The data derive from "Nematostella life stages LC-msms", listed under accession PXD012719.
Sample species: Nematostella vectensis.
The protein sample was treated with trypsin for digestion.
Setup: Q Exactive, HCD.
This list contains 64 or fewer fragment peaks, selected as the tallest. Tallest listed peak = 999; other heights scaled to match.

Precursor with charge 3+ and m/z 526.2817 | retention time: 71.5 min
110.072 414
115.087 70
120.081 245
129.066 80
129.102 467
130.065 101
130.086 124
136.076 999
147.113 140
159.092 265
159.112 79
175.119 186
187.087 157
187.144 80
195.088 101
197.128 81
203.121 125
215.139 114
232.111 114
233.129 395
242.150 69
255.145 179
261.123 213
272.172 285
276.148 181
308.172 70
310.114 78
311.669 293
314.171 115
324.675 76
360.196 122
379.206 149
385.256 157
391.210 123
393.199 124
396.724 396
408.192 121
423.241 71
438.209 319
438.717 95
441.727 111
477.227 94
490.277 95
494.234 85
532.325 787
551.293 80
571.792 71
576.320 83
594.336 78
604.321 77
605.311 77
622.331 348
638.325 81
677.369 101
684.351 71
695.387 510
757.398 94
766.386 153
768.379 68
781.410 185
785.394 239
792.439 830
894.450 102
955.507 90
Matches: {"KDGHLAYPYFIPR": "99%"}
Monoisotopic mass: 1575.8198 Da | Precursor mass error: +2.2 ppm | Matched intensity: 67% | Bonds covered: 9 of 12 | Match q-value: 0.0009 | Specificity: one end was not made by the enzyme | Order not shown by the fragments: K1-H4
Annotation:
175.119  y1
272.172  y2
385.256  y3
532.325  y4
695.387  y5
792.439  y6
396.724  y6²⁺
955.507  y7
438.209  b4
551.293  b5
276.148  b5²⁺
622.331  b6
311.669  b6²⁺
785.394  b7
393.199  b7²⁺
441.727  b8²⁺
255.145  y2-NH3
604.321  b6-H2O
594.336  a6
757.398  a7
195.088  int. GH
233.129  int. YP-CO
261.123  int. YP
308.172  int. GHL
310.114  int. DGH
379.206  int. GHLA
408.192  int. PYF
110.072  Imm-H
120.081  Imm-F
136.076  Imm-Y